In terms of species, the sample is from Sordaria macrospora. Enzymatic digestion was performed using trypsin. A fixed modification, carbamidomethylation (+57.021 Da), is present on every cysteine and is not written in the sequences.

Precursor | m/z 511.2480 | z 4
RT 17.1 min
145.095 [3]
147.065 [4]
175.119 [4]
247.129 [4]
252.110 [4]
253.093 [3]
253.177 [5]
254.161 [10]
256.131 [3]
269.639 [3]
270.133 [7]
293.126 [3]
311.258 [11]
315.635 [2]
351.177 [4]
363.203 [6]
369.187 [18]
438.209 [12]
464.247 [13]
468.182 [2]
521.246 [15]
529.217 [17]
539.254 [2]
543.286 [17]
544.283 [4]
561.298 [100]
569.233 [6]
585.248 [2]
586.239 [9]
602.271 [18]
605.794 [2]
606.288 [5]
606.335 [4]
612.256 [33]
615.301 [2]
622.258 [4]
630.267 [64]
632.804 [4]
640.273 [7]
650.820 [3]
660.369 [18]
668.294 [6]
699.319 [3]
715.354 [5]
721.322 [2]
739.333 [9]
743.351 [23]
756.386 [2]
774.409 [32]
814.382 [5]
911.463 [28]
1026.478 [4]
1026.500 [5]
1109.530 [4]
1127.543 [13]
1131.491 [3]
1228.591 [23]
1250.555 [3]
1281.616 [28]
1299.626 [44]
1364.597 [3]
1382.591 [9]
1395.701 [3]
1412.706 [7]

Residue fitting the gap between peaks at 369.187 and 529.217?
The separation is 160.030, consistent with cysteine (C) with carbamidomethylation at residue mass 160.031.

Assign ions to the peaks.
561.298 y5, 630.267 b5, 1299.626 y12, 612.256 b5-H2O, 774.409 y7, 1281.616 y12-H2O, 911.463 y8, 743.351 b6, 1228.591 y11, 660.369 y6, 369.187 b3, 602.271 a5, 529.217 b4, 543.286 y5-H2O, 1127.543 y10, 464.247 y4, 254.161 b2, 1382.591 b12, 1412.706 y13, 363.203 y3, 814.382 b7, 715.354 a6, 606.288 y11-NH3^2+, 1026.500 y9, 175.119 y1, 351.177 b3-H2O, 252.110 internal HN, 1109.530 y10-H2O, 1131.491 b10, 253.093 internal DH, 1250.555 b11-H2O, 1364.597 b12-H2O, 1395.701 y13-NH3, 315.635 b5^2+, 756.386 y7-H2O, 468.182 internal TDHN, 605.794 y11-H2O^2+

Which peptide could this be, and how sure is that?
1. RPDCTLATTDHNVPTTSR [99%]

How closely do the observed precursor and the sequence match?
The expected m/z is 511.2485, making the error -0.9 ppm.

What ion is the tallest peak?
What appears at m/z 561.298 is y5, namely the last 5 residues (PTTSR), charge 1+.

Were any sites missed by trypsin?
Zero.

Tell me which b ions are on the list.
b2, b3, b4, b5, b6, b7, b10 and b12.